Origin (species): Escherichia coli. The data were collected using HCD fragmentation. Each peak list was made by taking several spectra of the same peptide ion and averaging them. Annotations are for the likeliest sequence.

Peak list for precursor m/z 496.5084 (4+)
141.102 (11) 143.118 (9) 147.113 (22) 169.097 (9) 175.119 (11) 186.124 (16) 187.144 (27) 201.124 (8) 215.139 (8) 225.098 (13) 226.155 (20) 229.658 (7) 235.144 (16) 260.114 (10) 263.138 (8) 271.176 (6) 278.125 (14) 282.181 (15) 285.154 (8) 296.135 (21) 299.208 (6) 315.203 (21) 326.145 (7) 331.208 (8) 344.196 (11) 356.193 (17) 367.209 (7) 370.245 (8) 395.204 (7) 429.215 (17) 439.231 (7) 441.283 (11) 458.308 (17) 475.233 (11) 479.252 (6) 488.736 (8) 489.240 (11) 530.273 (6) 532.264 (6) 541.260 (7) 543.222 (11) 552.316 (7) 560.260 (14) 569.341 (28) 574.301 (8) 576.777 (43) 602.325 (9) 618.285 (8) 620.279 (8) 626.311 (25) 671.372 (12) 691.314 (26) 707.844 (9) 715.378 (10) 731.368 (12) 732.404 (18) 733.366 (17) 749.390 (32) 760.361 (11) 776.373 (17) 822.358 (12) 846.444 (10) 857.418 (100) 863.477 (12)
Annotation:
* 147.113 = y(1) +K
* 315.203 = y(3) +PA
* 475.233 = y(4) +C[Carbamidomethyl]
* 574.301 = y(5) +V
* 760.361 = y(7) +GE
* 857.418 = y(8) +P
* 429.215 = y(8)++
* 541.260 = y(10)++ +SH
* 576.777 = y(11)++ +A
* 626.311 = y(12)++ +V
* 707.844 = y(13)++ +Y
* 299.208 = b(2) +[Carbamidomethyl]-IK
* 370.245 = b(3) +A
* 441.283 = b(4) +A
* 569.341 = b(5) +Q
* 732.404 = b(6) +Y
* 201.124 = y(2)-NH3
* 488.736 = y(9)-H2O++
* 282.181 = b(2)-NH3
* 141.102 = b(2)-H2O++
* 552.316 = b(5)-NH3
* 715.378 = b(6)-NH3
* 143.118 = a(1)
* 169.097 = int PA
* 225.098 = int SH
* 235.144 = int YV-CO
* 263.138 = int YV
* 271.176 = int KAA
* 278.125 = int ASH-H2O
* 296.135 = int ASH
* 395.204 = int VASH
* 543.222 = int PGEVC[Carbamidomethyl]
Leading candidate: [Carbamidomethyl]-IKAAQYVASHPGEVC[Carbamidomethyl]PAK
Chance of being right: 0.90
Other possibilities: IK[Carbamidomethyl]AAQYVASHPGEVC[Carbamidomethyl]PAK (0.10)
Same sequence; the site is what is uncertain.
Theoretical neutral mass: 1982.0044 Da
Matched intensity: 56%
Bonds covered: 13 of 17
From protein: Alkyl hydroperoxide reductase C (ahpC, P0AE08)
Species: Escherichia coli
Order not shown by the fragments: I1-K2, S9-H10, G12-E13, P16-A17